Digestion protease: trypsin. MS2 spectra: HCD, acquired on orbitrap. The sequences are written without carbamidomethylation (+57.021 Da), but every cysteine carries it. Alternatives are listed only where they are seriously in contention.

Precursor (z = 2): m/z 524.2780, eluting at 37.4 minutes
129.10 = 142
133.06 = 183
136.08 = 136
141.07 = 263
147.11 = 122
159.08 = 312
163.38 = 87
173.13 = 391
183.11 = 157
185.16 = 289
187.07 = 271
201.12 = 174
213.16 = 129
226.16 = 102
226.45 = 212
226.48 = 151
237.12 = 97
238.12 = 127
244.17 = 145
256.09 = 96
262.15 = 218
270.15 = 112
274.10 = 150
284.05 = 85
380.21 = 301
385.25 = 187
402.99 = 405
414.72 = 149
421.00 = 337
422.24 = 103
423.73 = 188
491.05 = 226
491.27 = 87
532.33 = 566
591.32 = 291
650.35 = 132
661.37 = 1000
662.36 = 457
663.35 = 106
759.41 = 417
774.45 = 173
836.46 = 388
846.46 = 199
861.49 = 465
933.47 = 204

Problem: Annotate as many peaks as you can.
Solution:
385.25: y3 +PLR
532.33: y4 +F
661.37: y5 +E
774.45: y6 +I
861.49: y7 +S
187.07: b2 +GE
274.10: b3 +S
422.24: y7-18(2+)
256.09: b3-18
159.08: a2

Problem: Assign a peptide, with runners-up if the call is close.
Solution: GESIEFPLR
Chance of being right: 0.99

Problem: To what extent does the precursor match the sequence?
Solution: That is an error of +1.7 ppm, since the calculated m/z is 524.2771.